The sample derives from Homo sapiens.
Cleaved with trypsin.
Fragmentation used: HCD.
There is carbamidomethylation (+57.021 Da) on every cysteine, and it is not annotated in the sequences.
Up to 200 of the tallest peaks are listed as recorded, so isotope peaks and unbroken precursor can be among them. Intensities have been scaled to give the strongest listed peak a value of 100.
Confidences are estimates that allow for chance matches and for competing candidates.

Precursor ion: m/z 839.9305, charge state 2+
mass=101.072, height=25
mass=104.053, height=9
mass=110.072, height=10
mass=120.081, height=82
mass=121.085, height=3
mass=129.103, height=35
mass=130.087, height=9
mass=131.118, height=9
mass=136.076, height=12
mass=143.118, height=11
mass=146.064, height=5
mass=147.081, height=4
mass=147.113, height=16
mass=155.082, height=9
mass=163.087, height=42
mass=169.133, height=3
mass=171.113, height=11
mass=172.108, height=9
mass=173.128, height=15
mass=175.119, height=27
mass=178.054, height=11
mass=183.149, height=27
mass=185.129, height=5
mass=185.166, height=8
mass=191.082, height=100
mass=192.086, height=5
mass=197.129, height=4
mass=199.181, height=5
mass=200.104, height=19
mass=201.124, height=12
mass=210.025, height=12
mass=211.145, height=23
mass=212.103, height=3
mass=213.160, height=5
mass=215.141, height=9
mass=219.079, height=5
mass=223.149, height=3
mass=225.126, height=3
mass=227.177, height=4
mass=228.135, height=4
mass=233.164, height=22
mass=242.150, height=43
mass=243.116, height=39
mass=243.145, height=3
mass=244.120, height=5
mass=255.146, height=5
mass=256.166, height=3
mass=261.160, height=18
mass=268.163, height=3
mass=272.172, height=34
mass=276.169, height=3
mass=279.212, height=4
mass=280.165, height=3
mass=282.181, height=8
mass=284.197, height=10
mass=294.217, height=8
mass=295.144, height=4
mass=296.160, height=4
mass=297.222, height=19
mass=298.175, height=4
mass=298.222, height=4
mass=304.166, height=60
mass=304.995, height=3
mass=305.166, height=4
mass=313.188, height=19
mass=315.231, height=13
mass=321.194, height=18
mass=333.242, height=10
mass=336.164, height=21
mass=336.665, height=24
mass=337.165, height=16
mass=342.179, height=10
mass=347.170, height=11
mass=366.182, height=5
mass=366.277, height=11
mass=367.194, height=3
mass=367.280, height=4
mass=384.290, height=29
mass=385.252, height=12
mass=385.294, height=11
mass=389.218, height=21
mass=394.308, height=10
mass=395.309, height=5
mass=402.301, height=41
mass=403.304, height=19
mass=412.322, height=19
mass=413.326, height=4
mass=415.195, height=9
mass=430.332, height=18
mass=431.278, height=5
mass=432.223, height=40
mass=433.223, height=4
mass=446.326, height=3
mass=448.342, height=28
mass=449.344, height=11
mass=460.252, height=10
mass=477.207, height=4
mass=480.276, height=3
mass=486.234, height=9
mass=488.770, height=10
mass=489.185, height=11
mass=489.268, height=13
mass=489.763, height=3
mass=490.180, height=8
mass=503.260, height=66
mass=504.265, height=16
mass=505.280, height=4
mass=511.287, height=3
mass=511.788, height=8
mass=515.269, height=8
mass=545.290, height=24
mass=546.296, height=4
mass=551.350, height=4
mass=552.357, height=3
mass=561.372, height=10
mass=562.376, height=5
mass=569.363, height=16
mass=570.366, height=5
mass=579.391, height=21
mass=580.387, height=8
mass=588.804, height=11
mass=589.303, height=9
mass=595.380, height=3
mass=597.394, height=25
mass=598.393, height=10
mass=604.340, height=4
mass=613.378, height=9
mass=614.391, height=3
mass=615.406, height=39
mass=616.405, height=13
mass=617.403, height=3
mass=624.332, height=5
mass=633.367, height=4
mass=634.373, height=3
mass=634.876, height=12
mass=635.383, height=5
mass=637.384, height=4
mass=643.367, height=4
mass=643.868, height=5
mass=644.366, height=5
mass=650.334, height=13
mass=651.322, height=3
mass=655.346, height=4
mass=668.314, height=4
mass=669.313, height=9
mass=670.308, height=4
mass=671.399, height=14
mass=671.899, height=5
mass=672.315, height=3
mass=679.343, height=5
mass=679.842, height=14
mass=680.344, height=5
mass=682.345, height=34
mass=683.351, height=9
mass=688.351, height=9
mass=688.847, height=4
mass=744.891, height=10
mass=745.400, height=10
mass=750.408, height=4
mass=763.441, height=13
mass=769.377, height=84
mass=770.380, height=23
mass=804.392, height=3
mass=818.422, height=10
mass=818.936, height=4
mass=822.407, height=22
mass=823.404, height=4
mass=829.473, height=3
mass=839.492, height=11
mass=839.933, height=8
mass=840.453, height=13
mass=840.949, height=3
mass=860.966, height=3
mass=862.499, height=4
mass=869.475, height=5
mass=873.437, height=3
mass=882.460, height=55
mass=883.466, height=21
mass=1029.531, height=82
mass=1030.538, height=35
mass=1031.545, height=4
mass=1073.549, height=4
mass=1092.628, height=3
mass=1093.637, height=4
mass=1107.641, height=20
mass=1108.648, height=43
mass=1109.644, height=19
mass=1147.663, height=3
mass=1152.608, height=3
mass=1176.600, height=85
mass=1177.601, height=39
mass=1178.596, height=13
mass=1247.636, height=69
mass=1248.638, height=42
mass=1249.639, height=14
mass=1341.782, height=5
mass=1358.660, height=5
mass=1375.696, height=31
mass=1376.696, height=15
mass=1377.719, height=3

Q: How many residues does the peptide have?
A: Residue count: 13.

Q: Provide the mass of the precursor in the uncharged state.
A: Take the m/z, subtract 1.00728, multiply what remains by 2, and you get 1677.846 Da.

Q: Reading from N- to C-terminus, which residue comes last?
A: It is arginine (R).

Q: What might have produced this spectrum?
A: [Carbamyl]-FLQAFFISHCLPR, 0.99

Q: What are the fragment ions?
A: 101.072 [imm. Q], 110.072 [imm. H], 120.081 [imm. F], 121.085 [imm. F iso1], 163.087 [a1], 172.108 [internal-QA-CO], 173.128 [internal-IS-CO], 175.119 [y1], 183.149 [internal-LP-CO], 191.082 [b1], 192.086 [b1 iso1], 200.104 [internal-QA], 201.124 [internal-IS], 211.145 [internal-LP], 233.164 [internal-FI-CO], 242.150 [internal-LQ], 255.146 [y2-NH3], 261.160 [internal-FI], 272.172 [y2], 276.169 [a2], 295.144 [internal-FF], 304.166 [b2], 313.188 [internal-LQA], 347.170 [internal-QAF], 366.182 [internal-AFF], 385.252 [y3], 415.195 [b3-NH3], 432.223 [b3], 433.223 [b3 iso1], 460.252 [internal-LQAF], 486.234 [b4-NH3], 503.260 [b4], 504.265 [b4 iso1], 515.269 [y8++], 545.290 [y4], 546.296 [y4 iso1], 588.804 [y9++], 589.303 [y9++ iso1], 650.334 [b5], 679.343 [y11-H2O++], 679.842 [y11-NH3++], 680.344 [y11-NH3++ iso1], 682.345 [y5], 683.351 [y5 iso1], 688.351 [y11++], 688.847 [y11++ iso1], 744.891 [y12++], 769.377 [y6], 770.380 [y6 iso1], 839.933 [precursor++], 882.460 [y7], 883.466 [y7 iso1], 1029.531 [y8], 1030.538 [y8 iso1], 1031.545 [y8 iso2], 1176.600 [y9], 1177.601 [y9 iso1], 1178.596 [y9 iso2], 1247.636 [y10], 1248.638 [y10 iso1], 1249.639 [y10 iso2], 1358.660 [y11-NH3], 1375.696 [y11], 1376.696 [y11 iso1]

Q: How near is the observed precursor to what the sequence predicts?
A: Theory gives m/z 839.9298; the error is then +0.9 ppm.

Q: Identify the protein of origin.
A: 11-beta-hydroxysteroid dehydrogenase type 2 (HSD11B2, P80365), residues 362 to 374.